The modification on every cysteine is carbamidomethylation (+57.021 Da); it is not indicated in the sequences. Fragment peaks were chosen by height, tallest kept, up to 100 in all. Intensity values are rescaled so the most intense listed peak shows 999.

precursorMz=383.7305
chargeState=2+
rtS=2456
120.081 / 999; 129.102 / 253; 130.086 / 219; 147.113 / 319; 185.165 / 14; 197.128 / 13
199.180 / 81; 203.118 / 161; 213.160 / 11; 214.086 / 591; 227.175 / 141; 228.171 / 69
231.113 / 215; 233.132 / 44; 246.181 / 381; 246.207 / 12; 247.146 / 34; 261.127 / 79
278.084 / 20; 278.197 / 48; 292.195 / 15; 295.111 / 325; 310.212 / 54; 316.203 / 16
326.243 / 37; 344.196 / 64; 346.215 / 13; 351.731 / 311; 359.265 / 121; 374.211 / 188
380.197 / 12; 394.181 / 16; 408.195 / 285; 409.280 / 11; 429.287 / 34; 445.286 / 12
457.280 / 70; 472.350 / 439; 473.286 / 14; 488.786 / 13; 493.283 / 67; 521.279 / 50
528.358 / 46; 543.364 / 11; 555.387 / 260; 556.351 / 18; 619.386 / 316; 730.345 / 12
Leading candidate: FM[Oxidation]LIVK
ID confidence: 99%
PTMs: oxidation on M2
Calculated monoisotopic mass: 765.4459 Da
Explained intensity: 82%
Bond coverage: 5 of 5
Protein's organism: Homo sapiens
Measured neutral mass: 765.446 Da
Order not fixed by the main ion series: none
Fragment matches:
m/z 120.081: immonium F
m/z 129.102: y1-H2O
m/z 130.086: y1-NH3
m/z 147.113: y1
m/z 185.165: int. IV-CO
m/z 199.180: int. LI-CO
m/z 213.160: int. IV
m/z 227.175: int. LI
m/z 228.171: y2-H2O
m/z 231.113: b2-CH4SO
m/z 233.132: int. M[Oxidation]L-CO
m/z 246.181: y2
m/z 261.127: int. M[Oxidation]L
m/z 295.111: b2
m/z 326.243: int. LIV
m/z 344.196: b3-CH4SO
m/z 351.731: prec-CH4SO++
m/z 359.265: y3
m/z 374.211: int. M[Oxidation]LI
m/z 380.197: a3
m/z 408.195: b3
m/z 457.280: b4-CH4SO
m/z 472.350: y4
m/z 493.283: a4
m/z 521.279: b4
m/z 555.387: y5-CH4SO
m/z 556.351: b5-CH4SO
m/z 619.386: y5

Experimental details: Species of origin: Homo sapiens. The proteins underwent trypsin digestion. The experiment used HCD for fragmentation.